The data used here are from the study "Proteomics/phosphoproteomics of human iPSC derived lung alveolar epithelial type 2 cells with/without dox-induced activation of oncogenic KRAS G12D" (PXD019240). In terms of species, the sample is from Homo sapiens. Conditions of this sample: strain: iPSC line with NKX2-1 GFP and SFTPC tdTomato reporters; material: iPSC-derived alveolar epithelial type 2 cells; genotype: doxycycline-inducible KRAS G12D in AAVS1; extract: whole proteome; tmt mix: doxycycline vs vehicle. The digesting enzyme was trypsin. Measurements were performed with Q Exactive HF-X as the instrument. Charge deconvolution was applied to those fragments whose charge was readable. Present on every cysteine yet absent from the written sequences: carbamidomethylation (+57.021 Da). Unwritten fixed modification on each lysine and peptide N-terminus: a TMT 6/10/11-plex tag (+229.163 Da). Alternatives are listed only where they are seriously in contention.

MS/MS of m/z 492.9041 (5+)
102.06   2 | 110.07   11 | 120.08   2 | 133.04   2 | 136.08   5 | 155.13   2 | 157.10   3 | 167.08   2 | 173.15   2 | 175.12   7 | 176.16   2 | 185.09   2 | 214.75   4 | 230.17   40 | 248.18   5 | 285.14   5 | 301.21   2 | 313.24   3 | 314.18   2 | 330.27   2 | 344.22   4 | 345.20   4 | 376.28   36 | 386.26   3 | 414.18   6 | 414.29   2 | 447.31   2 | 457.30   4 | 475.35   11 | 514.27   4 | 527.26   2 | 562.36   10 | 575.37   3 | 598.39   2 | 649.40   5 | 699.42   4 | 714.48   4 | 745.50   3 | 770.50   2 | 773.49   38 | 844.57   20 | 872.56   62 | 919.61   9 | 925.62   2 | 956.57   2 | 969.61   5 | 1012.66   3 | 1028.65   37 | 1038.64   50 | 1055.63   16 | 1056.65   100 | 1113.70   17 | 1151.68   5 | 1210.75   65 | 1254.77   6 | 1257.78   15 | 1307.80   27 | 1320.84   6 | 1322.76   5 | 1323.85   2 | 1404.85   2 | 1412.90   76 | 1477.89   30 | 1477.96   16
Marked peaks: 376.28: y1+ +K, 562.36: y2+ +W, 919.61: y3+ +K, 1113.70: y5+ +GH, 1210.75: y6+ +P, 1307.80: y7+ +P, 345.20: b1+ +D, 773.49: b3+ +AK, 872.56: b4+ +V, 969.61: b5+ +P, 1056.65: b6+ +S, 1038.64: b6-H2O+, 745.50: a3+, 844.57: a4+, 1028.65: a6+, 157.10: PS-CO internal, 167.08: PS-H2O internal, 185.09: PS internal, 649.40: PGHK internal, 110.07: H immonium, 230.17: tag ion
Proposed sequence: DAKVPSPPPGHKWK, probability 0.99
Mass error: +0.7 ppm | Taxon: Homo sapiens | Neutral mass: 2459.484 Da | Order not fixed by the main ion series: A2-K3, G10-H11